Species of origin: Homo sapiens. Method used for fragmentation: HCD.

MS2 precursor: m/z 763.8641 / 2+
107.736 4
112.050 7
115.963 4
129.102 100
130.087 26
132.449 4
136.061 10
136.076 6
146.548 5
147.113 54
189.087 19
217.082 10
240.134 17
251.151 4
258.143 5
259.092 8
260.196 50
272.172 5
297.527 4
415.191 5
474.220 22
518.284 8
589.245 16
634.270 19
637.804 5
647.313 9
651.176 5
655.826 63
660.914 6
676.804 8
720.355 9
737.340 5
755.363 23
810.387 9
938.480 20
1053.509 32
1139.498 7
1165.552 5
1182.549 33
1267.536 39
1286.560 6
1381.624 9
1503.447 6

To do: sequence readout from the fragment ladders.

Precursor (2+) at m/z 763.8641: neutral mass 1525.714 Da.

y-ion series, C-terminus onward, starting at 19.018 (water plus a proton):
y1 147.113: +128.095 = K
y2 260.196: +113.083 = L/I
y4 518.284: +258.088 = a gap consistent with E + E
y6 810.387: +292.103 = a gap consistent with E + Y
y7 938.480: +128.093 = K
y8 1053.509: +115.029 = D
y9 1182.549: +129.040 = E
Last y -> MH+ (whole peptide): 344.17 = a gap, left open

b ladder (N-terminus first), start = proton (1.007):
b2 217.082: +216.075 = a gap consistent with D + T, or E + S
b4 474.220: +257.138 = a gap consistent with E + K, or R + T
b5 589.245: +115.025 = D
b 1267.536: +678.291 = a gap, left open
From the end of the b ladder to the whole peptide (MH+, less water): 241.17 = a gap consistent with K + L/I

b 217.082 plus y 1182.549 differs from the neutral mass plus two protons by 128.10 = K

Result: [216.075]KEDK[292.103][258.088]LK, incomplete where a mass is shown. Each L may be isoleucine.

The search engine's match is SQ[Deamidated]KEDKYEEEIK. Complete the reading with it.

SQ[Deamidated] weighs 216.075, for the gap of 216.075.
YE weighs 292.106, for the gap of 292.103.
EE weighs 258.085, for the gap of 258.088.
The whole peptide comes to 1525.715 Da, against 1525.714 measured.

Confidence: 0.99
Ions assigned:
- 129.102: y1-18
- 130.087: y1-17
- 136.076: Y immonium
- 147.113: y1
- 189.087: a2
- 217.082: b2
- 258.143: int(Q[Deamidated]K)
- 259.092: int(EE)
- 260.196: y2
- 474.220: b4
- 518.284: y4
- 589.245: b5
- 634.270: b10^2+
- 655.826: y10^2+
- 720.355: y11^2+
- 810.387: y6
- 938.480: y7
- 1053.509: y8
- 1182.549: y9
- 1267.536: b10